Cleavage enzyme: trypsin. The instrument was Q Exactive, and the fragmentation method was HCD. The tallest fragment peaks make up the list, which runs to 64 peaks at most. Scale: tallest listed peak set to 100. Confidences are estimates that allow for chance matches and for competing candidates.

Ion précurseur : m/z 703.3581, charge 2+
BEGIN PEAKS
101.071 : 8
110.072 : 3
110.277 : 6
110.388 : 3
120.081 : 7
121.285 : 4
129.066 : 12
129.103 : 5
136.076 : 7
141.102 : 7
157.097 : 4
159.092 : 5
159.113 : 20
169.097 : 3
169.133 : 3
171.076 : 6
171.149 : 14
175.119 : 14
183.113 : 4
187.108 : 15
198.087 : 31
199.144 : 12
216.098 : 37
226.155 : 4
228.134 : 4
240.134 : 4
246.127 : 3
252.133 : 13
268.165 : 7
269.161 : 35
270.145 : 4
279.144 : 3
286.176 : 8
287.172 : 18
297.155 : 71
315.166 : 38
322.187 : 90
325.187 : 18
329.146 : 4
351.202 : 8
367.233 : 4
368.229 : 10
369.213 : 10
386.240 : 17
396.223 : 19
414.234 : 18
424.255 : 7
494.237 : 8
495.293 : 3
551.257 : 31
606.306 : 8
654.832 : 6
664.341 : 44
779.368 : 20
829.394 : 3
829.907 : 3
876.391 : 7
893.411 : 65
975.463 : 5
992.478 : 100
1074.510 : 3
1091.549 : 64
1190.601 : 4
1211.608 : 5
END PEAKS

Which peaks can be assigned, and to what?
mz,ion
175.119,y1 +R
322.187,y2 +F
494.237,y4 +GD
551.257,y5 +G
664.341,y6 +L
779.368,y7 +D
893.411,y8 +N
992.478,y9 +V
1091.549,y10 +V
129.066,b2 +GA
216.098,b3 +S
315.166,b4 +V
414.234,b5 +V
876.391,y8-NH3
198.087,b3-H2O
297.155,b4-H2O
396.223,b5-H2O
495.293,b6-H2O
101.071,a2
287.172,a4
386.240,a5
159.113,internal-SV-CO
169.097,internal-SV-H2O
171.149,internal-VV-CO
187.108,internal-SV
199.144,internal-VV
228.134,internal-LGG
268.165,internal-SVV-H2O
286.176,internal-SVV
329.146,internal-VND
120.081,immonium F

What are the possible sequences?
1. GASVVVNDLGGDFR (99%)

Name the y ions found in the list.
y1, y2, y4, y5, y6, y7, y8, y9 and y10.